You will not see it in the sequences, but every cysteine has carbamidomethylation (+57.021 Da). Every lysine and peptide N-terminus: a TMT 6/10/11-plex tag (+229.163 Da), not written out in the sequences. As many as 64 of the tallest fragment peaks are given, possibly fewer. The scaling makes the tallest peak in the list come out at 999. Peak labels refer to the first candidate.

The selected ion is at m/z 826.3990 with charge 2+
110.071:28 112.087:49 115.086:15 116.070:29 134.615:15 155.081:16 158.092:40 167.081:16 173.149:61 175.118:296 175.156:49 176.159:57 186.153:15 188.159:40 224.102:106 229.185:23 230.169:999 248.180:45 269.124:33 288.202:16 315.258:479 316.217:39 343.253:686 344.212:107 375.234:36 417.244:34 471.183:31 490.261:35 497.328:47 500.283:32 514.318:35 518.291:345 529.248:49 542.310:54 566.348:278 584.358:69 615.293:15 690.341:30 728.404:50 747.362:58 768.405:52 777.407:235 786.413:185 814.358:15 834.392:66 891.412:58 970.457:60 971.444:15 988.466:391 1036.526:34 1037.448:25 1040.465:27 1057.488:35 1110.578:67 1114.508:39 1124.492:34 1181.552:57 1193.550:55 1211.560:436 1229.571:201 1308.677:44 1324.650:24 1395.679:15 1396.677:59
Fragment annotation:
112.09  immonium R-NH3
155.08  int. PG
158.09  y1-NH3
175.12  y1
230.17  whole tag
315.26  a1
343.25  b1
417.24  y3
471.18  int. PGSGGD
497.33  b3
500.28  y4-H2O
518.29  y4
529.25  y11-H3PO4^2+
566.35  b4-H3PO4
690.34  y6
747.36  y7
777.41  parent-H3PO4^2+
834.39  y8
891.41  y9
970.46  y10-H2O
971.44  y10-NH3
988.47  y10
1036.53  b10-H3PO4
1057.49  y11-H3PO4
1114.51  y12-H3PO4
1211.56  y13-H3PO4
Leading candidate: LPGS(+79.97)PGSGGDTLER
Assignment confidence: 0.99
Mods: phosphorylation on S4
Formula: C63[13C]4H112N18[15N]O27P
Precursor error: +1.0 ppm
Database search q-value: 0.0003
Protein's organism: Chlamydomonas reinhardtii
Neutral mass: 1650.783 Da
Residues the ladder does not order: P2-G3, G9-D10, L12-E13

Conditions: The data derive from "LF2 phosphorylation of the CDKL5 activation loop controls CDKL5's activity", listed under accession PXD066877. Sampled organism(s): Chlamydomonas reinhardtii. Enzyme used for proteolysis: trypsin. Note that fragmentation was by HCD.